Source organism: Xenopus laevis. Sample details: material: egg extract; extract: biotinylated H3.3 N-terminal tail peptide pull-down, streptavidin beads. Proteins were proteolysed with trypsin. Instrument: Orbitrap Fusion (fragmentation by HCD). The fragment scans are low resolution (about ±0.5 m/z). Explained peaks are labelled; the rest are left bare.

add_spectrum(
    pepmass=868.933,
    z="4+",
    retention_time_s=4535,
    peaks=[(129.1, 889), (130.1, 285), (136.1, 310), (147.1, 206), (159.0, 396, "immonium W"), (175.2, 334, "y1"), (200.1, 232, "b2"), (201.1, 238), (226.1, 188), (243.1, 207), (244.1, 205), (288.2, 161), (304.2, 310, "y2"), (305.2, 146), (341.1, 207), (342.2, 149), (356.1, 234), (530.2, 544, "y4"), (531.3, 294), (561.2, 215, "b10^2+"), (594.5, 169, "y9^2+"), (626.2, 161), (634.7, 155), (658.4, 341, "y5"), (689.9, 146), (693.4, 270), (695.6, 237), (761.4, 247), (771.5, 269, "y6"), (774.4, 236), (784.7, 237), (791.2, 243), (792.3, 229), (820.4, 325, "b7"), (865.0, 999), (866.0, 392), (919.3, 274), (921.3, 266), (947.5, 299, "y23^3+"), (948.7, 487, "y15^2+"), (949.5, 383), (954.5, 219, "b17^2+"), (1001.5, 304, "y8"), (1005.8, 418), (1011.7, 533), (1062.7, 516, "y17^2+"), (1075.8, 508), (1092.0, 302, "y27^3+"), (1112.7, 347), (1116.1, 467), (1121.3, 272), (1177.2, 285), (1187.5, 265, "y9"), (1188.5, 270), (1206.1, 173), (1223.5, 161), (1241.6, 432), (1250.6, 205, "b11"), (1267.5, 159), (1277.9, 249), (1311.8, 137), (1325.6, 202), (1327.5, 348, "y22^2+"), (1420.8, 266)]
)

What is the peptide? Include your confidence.
KAEASFWTAEEVDLSKDLQHWETLKPEER (0.99)

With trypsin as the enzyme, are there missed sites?
It contains 2, located after K1 and K16.

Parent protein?
Ribonucleoside-diphosphate reductase subunit M2 (rrm2.L, Q6IP47), residues 113 to 141; it is shared, with other genes numbering 2.

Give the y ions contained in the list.
y1, y2, y4, y5, y6, y8, y9, y15, y17, y22, y23 and y27.